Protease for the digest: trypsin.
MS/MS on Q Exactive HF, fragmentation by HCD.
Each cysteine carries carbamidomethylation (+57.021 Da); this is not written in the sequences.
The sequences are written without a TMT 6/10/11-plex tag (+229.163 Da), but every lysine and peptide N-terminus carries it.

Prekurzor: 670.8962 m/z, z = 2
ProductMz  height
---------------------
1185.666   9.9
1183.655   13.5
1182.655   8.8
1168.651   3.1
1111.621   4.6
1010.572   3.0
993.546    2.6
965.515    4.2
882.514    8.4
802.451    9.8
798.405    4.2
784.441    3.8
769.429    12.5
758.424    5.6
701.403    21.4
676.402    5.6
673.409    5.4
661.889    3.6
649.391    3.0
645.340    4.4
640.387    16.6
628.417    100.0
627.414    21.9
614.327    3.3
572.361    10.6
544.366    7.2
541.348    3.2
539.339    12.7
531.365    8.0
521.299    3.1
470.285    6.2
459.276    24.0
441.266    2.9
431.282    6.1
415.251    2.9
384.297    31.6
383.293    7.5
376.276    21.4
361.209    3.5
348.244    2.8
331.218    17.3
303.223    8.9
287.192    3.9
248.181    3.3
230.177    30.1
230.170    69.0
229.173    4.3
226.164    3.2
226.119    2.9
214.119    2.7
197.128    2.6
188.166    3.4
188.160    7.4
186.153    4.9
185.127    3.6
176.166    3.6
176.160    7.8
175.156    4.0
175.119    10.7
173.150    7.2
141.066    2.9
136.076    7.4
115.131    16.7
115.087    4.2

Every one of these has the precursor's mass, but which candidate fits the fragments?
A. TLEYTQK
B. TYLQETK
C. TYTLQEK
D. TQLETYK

Candidate D. Tally of matched b and y ions: 4 for A, 4 for B, 4 for C and 12 for D.

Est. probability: 0.99
Fragment matches:
m/z 136.076: Imm-Y
m/z 230.170: cleaved tag
m/z 303.223: a1+
m/z 331.218: b1+
m/z 376.276: y1+
m/z 431.282: a2+
m/z 441.266: b2-H2O+
m/z 459.276: b2+
m/z 539.339: y2+
m/z 544.366: a3+
m/z 572.361: b3+
m/z 640.387: y3+
m/z 661.889: precursor-H2O++
m/z 673.409: a4+
m/z 701.403: b4+
m/z 769.429: y4+
m/z 784.441: b5-H2O+
m/z 802.451: b5+
m/z 882.514: y5+
m/z 965.515: b6+
m/z 993.546: y6-NH3+
m/z 1010.572: y6+